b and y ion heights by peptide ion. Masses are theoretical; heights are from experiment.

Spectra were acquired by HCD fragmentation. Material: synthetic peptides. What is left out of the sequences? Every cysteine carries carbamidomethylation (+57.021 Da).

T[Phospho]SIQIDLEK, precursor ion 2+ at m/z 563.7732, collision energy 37
945.5251: 300 (y8+)
858.4931: 200 (y7+)
745.4091: 1000 (y6+)
617.3505: 600 (y5+)
504.2664: 500 (y4+)
429.7502: 30 (y7++)
389.2395: 380 (y3+)
382.1374: 20 (b3+)
276.1554: 260 (y2+)
147.1128: 460 (y1+)

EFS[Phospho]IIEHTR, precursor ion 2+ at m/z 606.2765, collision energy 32
935.4346: 40 (y7+)
768.4363: 130 (y6+)
655.3522: 810 (y5+)
542.2681: 690 (y4+)
468.2209: 10 (y7++)
444.1166: 20 (b3+)
413.2256: 1000 (y3+)
384.7218: 20 (y6++)
328.1797: 60 (y5++)
277.1183: 30 (b2+)
276.1666: 150 (y2+)
175.1190: 90 (y1+)

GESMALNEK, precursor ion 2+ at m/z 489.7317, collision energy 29
792.3920: 1000 (y7+)
705.3600: 290 (y6+)
574.3195: 900 (y5+)
503.2824: 310 (y4+)
396.6996: 20 (y7++)
390.1983: 290 (y3+)
353.1836: 40 (y6++)
276.1554: 100 (y2+)
274.1034: 190 (b3+)
187.0713: 520 (b2+)
147.1128: 150 (y1+)

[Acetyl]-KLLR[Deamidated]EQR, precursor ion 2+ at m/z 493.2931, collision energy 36
815.4734: 440 (y6+)
702.3893: 540 (y5+)
589.3052: 330 (y4+)
432.2201: 670 (y3+)
397.2809: 120 (b3+)
303.1775: 760 (y2+)
284.1969: 1000 (b2+)
175.1190: 630 (y1+)
171.1128: 930 (b1+)

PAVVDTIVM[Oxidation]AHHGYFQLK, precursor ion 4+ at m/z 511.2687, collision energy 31
1100.5636: 50 (y9+)
1029.5265: 50 (y8+)
892.4676: 240 (y7+)
838.4167: 60 (y14++)
780.9032: 30 (y13++)
755.4086: 240 (y6+)
730.3794: 100 (y12++)
698.3872: 90 (y5+)
696.3926: 50 (b7+)
673.8373: 1000 (y11++)
624.3032: 510 (y10++)
592.3030: 250 (y15+++)
583.3086: 430 (b6+)
550.7855: 180 (y9++)
535.3239: 70 (y4+)
515.2668: 160 (y8++)
487.2553: 10 (y12+++)
482.2609: 380 (b5+)
449.5606: 80 (y11+++)
446.7374: 90 (y7++)
388.2554: 30 (y3+)
367.2340: 230 (b4+)
268.1656: 350 (b3+)
260.1969: 170 (y2+)
169.0972: 280 (b2+)
147.1128: 190 (y1+)

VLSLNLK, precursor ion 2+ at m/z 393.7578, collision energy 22
687.4399: 250 (y6+)
574.3559: 1000 (y5+)
487.3239: 30 (y4+)
374.2398: 20 (y3+)
344.2236: 20 (y6++)
260.1969: 10 (y2+)
213.1598: 230 (b2+)

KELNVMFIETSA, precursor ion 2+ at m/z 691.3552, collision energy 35
1205.6234: 30 (b10+)
1104.5758: 210 (b9+)
975.5332: 380 (b8+)
862.4492: 890 (b7+)
715.3807: 540 (b6+)
603.3154: 20 (b10++)
584.3402: 380 (b5+)
520.2613: 20 (y5+)
488.2702: 30 (b8++)
485.2718: 70 (b4+)
431.7282: 80 (b7++)
407.1772: 50 (y4+)
371.2289: 110 (b3+)
358.1940: 70 (b6++)
278.1347: 250 (y3+)
258.1448: 70 (b2+)
177.0870: 1000 (y2+)

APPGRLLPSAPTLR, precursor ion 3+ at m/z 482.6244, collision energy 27
741.4254: 60 (y7+)
705.4406: 30 (b7+)
687.9144: 40 (y13++)
644.3726: 20 (y6+)
639.3881: 1000 (y12++)
590.8617: 20 (y11++)
557.3406: 10 (y5+)
486.3035: 50 (y4+)
371.2163: 40 (y7++)
353.2239: 20 (b7++)
243.6554: 20 (y4++)
169.0972: 70 (b2+)

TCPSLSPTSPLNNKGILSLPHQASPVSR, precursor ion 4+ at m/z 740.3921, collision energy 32
1461.8173: 60 (y14+)
1300.7114: 60 (y25++)
1291.7117: 72 (y12+)
1257.1953: 24 (y24++)
1200.6533: 133 (y23++)
1178.6277: 145 (y11+)
1157.1373: 446 (y22++)
1108.6110: 72 (y21++)
1091.5956: 84 (y10+)
1058.0870: 133 (y20++)
1014.5711: 374 (y19++)
978.5115: 759 (y9+)
966.0447: 48 (y18++)
909.5027: 108 (y17++)
899.8276: 470 (y26+++)
881.4588: 133 (y8+)
852.4812: 108 (y16++)
838.4660: 169 (y24+++)
805.4214: 24 (b23+++)
800.7713: 494 (y23+++)
795.4597: 133 (y15++)
771.7606: 807 (y22+++)
744.3999: 289 (y7+)
739.4097: 72 (y21+++)
731.4122: 193 (y14++)
705.7272: 108 (y20+++)
702.9016: 24 (y13++)
676.7165: 133 (y19+++)
646.3595: 60 (y12++)
616.3413: 289 (y6+)
589.8174: 60 (y11++)
559.2545: 60 (b5+)
546.3015: 84 (y10++)
545.3042: 133 (y5+)
489.7594: 590 (y9++)
458.2722: 120 (y4+)
446.1704: 24 (b4+)
441.2330: 120 (y8++)
262.1510: 36 (y2+)
262.0856: 1000 (b2+)
175.1190: 84 (y1+)